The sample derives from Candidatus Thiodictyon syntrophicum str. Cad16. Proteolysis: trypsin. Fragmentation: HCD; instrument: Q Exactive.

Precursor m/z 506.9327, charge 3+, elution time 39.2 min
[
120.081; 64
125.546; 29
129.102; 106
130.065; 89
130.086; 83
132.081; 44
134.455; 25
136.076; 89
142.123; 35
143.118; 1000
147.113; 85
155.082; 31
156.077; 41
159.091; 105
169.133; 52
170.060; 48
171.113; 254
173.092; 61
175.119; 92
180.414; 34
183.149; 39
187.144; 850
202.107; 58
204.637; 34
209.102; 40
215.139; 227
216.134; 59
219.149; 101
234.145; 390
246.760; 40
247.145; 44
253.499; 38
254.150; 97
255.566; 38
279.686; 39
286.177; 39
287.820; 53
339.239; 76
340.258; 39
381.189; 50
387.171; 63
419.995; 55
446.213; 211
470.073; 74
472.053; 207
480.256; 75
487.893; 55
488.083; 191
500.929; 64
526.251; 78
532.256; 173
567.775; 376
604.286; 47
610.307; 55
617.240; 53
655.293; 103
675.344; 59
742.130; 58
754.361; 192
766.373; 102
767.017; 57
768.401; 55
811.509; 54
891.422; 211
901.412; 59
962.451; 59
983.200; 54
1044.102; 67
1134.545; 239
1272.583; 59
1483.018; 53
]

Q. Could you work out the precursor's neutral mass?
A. Result 1517.776 Da; calc: (m/z − 1.00728) × 3.

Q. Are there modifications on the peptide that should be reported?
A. No reportable modification.

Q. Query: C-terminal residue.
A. That is lysine (K).

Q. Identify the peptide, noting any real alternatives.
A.
1) GITIATAHVEYESK (confidence 0.99)

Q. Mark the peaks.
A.
- y1-H2O, 129.102
- y1-NH3, 130.086
- immonium Y, 136.076
- a2, 143.118
- y1, 147.113
- b2, 171.113
- y3-H2O 2+, 173.092
- int. IT-CO, 187.144
- int. AH, 209.102
- int. IT, 215.139
- y2-H2O, 216.134
- y2, 234.145
- b3-H2O, 254.150
- int. TIA, 286.177
- int. ATAH, 381.189
- y7 2+, 446.213
- precursor-H2O 3+, 500.929
- y4, 526.251
- y9 2+, 532.256
- y10 2+, 567.775
- y5, 655.293
- y6, 754.361
- y7, 891.422
- y8, 962.451
- y10, 1134.545